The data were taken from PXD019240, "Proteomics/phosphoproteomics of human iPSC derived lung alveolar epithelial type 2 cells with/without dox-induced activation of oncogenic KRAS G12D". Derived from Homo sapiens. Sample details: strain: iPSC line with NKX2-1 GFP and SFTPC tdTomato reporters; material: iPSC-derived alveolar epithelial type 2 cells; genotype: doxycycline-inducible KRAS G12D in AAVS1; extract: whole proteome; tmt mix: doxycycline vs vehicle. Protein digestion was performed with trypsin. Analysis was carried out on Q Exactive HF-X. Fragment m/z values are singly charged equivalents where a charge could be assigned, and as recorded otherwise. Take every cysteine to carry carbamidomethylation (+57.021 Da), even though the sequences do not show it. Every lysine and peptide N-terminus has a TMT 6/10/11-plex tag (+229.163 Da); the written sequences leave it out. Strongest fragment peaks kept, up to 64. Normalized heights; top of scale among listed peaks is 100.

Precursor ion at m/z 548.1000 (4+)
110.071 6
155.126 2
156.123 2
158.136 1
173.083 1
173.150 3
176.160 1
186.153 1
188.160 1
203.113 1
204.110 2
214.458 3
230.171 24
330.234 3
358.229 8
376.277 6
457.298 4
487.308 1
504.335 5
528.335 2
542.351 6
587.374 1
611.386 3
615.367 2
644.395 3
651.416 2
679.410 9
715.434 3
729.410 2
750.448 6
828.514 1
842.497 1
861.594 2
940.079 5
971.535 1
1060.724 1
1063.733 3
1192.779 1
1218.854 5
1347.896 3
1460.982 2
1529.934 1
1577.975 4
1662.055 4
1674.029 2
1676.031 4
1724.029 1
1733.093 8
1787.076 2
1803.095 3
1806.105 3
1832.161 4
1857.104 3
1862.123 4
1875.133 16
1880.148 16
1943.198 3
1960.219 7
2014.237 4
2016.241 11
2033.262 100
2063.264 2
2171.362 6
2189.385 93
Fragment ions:
376.277  y1+
504.335  y2+
861.594  y3+
1218.854  y4+
1347.896  y5+
1460.982  y6+
1662.055  y8+
1733.093  y9+
1832.161  y10+
611.386  y10+++
358.229  b1+
457.298  b2+
528.335  b3+
615.367  b4+
729.410  b5+
842.497  b6+
971.535  b7+
487.308  y2-NH3+
330.234  a1+
587.374  a4+
2189.385  parent+
230.171  tag ion
Proposed sequence: QVASNLEKKQK [0.99]
Error: -0.3 ppm | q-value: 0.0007 | Taxon: Homo sapiens | Measured neutral mass: 2188.371 Da